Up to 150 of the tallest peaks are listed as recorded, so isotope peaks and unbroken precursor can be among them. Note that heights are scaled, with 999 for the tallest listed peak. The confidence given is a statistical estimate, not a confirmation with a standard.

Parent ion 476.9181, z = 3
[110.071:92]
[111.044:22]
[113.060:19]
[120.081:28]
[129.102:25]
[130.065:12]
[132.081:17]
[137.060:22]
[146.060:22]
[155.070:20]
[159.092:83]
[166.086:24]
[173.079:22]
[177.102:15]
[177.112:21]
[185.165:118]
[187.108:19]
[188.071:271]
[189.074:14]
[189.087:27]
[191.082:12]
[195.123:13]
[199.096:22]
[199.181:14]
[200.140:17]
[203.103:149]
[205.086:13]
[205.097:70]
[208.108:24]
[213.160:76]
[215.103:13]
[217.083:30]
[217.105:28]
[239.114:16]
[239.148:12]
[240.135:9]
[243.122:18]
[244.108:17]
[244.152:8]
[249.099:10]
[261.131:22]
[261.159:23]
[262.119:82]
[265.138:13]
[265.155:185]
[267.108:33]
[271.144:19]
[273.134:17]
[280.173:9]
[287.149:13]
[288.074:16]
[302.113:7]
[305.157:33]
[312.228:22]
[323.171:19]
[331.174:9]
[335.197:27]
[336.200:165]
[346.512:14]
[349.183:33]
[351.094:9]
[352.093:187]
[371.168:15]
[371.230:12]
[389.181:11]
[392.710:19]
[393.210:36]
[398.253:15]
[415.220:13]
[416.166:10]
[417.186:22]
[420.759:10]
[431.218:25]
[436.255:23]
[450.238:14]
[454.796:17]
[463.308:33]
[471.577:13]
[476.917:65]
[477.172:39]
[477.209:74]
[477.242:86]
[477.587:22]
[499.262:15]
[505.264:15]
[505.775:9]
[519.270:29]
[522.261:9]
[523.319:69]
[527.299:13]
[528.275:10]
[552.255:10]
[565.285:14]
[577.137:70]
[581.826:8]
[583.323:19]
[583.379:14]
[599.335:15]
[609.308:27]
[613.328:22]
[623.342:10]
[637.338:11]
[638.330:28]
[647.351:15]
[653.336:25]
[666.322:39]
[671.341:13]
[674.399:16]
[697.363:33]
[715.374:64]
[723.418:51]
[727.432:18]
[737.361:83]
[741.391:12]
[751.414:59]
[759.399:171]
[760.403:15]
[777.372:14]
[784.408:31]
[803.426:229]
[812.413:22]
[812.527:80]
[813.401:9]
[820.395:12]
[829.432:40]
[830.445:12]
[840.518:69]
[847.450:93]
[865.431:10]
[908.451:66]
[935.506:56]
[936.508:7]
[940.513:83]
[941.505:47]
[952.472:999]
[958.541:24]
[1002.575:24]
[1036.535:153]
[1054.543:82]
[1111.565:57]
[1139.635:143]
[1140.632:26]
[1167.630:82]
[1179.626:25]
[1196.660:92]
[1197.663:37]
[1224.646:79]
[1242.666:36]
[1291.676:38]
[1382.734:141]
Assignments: {"205.10": "y1", "262.12": "y2", "581.83": "y9++", "1291.68": "y10", "267.11": "b2", "552.26": "b4", "812.41": "b6", "940.51": "b7", "1054.54": "b8", "1167.63": "b9", "1224.65": "b10", "244.11": "y2-H2O", "637.34": "y10-H2O++", "249.10": "b2-H2O", "1036.54": "b8-H2O", "519.27": "b8-NH3++", "239.11": "a2", "784.41": "a6", "1139.64": "a9", "1196.66": "a10", "476.92": "parent+++", "110.07": "immonium H", "120.08": "immonium F", "159.09": "immonium W", "1140.63": "a9 isotope", "1197.66": "a10 isotope"}
Possible identities:
- HEERFLKNIGW	99%
Elemental formula: C66H97N19O17
Precursor mass error: +1.0 ppm
Share of listed intensity explained: 20%
Bonds covered: 8 of 10
Protein: Immediate early response 3-interacting protein 1 (IER3IP1, Q9Y5U9)
Residues: 23-33
Organism: Homo sapiens

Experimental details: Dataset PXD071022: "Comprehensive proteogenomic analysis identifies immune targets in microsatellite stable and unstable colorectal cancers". Biological source: Homo sapiens. Sample details: material: primary tumor tissue (sigmoid colon); clinical group: colon adenocarcinoma; extract: HLA class I peptides (W6/32 immunoprecipitation). The analysis was done without digesting the sample with a protease. The spectra were recorded on Orbitrap Ascend.